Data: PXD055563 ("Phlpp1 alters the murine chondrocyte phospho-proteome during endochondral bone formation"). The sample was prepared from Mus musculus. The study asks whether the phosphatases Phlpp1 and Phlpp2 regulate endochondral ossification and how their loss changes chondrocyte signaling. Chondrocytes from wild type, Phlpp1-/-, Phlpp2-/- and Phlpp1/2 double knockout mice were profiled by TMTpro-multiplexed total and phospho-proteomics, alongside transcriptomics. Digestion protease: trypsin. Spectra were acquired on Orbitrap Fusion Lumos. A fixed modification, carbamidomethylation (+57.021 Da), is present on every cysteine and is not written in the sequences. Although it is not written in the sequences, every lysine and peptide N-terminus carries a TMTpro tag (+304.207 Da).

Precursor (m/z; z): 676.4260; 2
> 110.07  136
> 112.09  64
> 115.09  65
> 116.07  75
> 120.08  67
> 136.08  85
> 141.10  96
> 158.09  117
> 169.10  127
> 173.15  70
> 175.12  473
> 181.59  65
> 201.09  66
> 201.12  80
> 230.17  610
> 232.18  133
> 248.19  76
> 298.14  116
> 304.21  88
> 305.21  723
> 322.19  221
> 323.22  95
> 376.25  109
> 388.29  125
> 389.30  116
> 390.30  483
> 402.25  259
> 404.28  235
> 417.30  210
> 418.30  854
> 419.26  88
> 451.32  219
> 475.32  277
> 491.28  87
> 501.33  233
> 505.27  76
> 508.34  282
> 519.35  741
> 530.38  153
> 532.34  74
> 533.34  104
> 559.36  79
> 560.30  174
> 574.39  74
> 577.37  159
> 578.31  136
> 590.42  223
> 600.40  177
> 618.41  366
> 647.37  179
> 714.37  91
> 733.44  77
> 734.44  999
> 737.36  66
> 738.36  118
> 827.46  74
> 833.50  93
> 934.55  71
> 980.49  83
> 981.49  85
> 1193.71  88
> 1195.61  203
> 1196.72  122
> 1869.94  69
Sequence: ITVPEGK 95%
Theoretical neutral mass: 1350.8368 Da; Mass error: +0.5 ppm; Explained intensity: 45%; Bond coverage: 5 of 6; Organism: Mus musculus; Measured neutral mass: 1350.837 Da
Interpreted peaks: 451.32 -> y1+ +K | 508.34 -> y2+ +G | 734.44 -> y4+ +PE | 833.50 -> y5+ +V | 934.55 -> y6+ +T | 418.30 -> b1+ +I | 519.35 -> b2+ +T | 618.41 -> b3+ +V | 501.33 -> b2-H2O+ | 600.40 -> b3-H2O+ | 390.30 -> a1+ | 590.42 -> a3+ | 305.21 -> whole tag